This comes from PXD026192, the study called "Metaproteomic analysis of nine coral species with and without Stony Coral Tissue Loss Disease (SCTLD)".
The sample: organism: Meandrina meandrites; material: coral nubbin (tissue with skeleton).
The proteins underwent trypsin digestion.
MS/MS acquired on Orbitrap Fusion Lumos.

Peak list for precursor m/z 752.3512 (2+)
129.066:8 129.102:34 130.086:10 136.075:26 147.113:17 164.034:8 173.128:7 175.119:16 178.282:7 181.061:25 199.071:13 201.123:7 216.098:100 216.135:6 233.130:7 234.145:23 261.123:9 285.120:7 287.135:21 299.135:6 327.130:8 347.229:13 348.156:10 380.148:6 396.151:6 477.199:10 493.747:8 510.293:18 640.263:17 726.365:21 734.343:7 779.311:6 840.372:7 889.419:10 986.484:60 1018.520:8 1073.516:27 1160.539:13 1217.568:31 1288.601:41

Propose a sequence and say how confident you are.
SQAGSSPYSEYISK
Probability: 0.99

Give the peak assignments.
AG internal 129.066
y1-H2O 129.102
y1-NH3 130.086
imm(Y) 136.075
y1 147.113
IS-CO internal 173.128
b2-NH3 199.071
IS internal 201.123
b2 216.098
y2-H2O 216.135
PY-CO internal 233.130
y2 234.145
PY internal 261.123
b3 287.135
b4-NH3 327.130
y3 347.229
SPY internal 348.156
YSE internal 380.148
PYSE internal 477.199
y8²⁺ 493.747
y4 510.293
PYSEY internal 640.263
y6 726.365
y8 986.484
y9 1073.516
y10 1160.539
y11 1217.568
y12 1288.601